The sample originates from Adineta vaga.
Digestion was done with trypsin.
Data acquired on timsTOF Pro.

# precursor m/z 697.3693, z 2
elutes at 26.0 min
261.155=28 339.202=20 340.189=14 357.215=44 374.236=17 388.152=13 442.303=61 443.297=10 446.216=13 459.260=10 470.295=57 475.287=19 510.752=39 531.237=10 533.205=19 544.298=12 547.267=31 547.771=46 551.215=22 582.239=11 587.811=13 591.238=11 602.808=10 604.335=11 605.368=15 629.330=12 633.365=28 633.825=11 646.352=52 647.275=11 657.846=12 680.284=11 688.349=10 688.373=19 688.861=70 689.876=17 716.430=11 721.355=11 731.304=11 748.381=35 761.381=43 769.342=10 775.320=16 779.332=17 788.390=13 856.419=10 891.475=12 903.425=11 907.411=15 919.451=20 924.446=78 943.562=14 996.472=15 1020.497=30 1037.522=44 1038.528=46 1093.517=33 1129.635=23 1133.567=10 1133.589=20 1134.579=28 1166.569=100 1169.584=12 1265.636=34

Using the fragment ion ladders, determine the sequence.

With a charge of 2+, the precursor at m/z 697.3693 amounts to 1392.724 Da as a neutral molecule.

Reading the y ions from the C-terminus, with water plus a proton (19.018) as the start:
y2 261.155: +242.137 = perhaps E + L/I, or K + N (order unknown)
y3 374.236: +113.081 = L/I
y4 475.287: +101.051 = T
y6 646.352: +171.065 = perhaps G + N (order unknown)
y7 761.381: +115.029 = D
y8 924.446: +163.065 = Y
y9 1037.522: +113.076 = L/I
y10 1166.569: +129.047 = E
y11 1265.636: +99.067 = V
Last y -> MH+ (whole peptide): 128.10 = K

b series (read from the N-terminus; start 1.007, a proton):
b? 357.215: +356.208 = a gap, left open
b? 470.295: +113.080 = L/I
b? 633.365: +163.070 = Y
b? 748.381: +115.016 = D
b? 919.451: +171.070 = perhaps G + N (order unknown)
b? 1020.497: +101.046 = T
b? 1133.589: +113.092 = L/I
Difference between MH+ less water and the last b ion: 242.13 = perhaps E + L/I, or K + N (order unknown)

Partial sequence: KVELYD{171.070}TL{242.137}. Mass does not tell L from I, so L stands for either.

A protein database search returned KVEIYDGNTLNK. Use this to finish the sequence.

171.070 = GN (calculated 171.064)
242.137 = NK (calculated 242.138)
The whole peptide comes to 1392.725 Da, against 1392.724 measured.

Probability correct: 99%
Fragment assignments:
m/z 261.155: y2+
m/z 374.236: y3+
m/z 475.287: y4+
m/z 646.352: y6+
m/z 761.381: y7+
m/z 924.446: y8+
m/z 1037.522: y9+
m/z 1166.569: y10+
m/z 1265.636: y11+
m/z 357.215: b3+
m/z 470.295: b4+
m/z 633.365: b5+
m/z 748.381: b6+
m/z 919.451: b8+
m/z 1020.497: b9+
m/z 510.752: b9++
m/z 1133.589: b10+
m/z 629.330: y6-NH3+
m/z 907.411: y8-NH3+
m/z 339.202: b3-H2O+
m/z 340.189: b3-NH3+
m/z 788.390: b7-NH3+
m/z 442.303: a4+
m/z 605.368: a5+
m/z 688.373: parent-H2O++
m/z 688.861: parent-NH3++
m/z 1038.528: y9+ isotope